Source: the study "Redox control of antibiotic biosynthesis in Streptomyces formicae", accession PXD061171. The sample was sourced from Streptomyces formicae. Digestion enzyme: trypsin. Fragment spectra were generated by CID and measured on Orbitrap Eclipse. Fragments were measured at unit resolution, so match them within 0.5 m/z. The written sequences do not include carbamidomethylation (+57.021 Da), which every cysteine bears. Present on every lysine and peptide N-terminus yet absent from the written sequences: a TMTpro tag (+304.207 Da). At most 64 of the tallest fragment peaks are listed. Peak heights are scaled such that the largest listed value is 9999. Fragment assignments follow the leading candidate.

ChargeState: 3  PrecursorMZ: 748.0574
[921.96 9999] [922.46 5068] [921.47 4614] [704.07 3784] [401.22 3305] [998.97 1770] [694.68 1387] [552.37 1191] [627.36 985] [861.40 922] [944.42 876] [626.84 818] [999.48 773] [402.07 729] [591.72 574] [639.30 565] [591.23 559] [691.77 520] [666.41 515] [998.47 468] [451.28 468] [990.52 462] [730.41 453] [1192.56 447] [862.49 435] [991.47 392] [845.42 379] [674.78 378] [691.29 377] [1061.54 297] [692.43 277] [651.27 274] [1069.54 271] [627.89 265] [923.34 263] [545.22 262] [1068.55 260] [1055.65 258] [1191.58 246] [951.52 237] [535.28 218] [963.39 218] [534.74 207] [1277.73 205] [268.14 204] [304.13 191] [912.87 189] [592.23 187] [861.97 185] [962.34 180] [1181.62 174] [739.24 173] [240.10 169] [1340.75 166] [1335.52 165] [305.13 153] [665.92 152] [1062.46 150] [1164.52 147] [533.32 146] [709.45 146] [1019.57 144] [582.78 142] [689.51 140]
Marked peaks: 921.96 = b14++, 401.22 = y4, 998.97 = b16++, 627.36 = y6, 861.40 = y8, 626.84 = b9++, 402.07 = y4 isotope, 990.52 = y9, 1061.54 = y10, 1068.55 = b7, 1062.46 = y10 isotope
Call: LAGYEDDLAEPHILPGID
P(correct): 99%
Runners-up: none in contention
Elemental formula: C95[13C]7H157N21[15N]2O33
Calculated monoisotopic mass: 2241.1490 Da
Precursor error: +0.6 ppm
Explained intensity: 39%
Backbone bonds with an ion: 7 of 17
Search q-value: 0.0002
Protein match: Uncharacterized protein (KY5_7378, A0A291QLK9)
Species: Streptomyces formicae
Residues the ladder does not order: L1-D7, P11-H12, P15-G16, I17-D18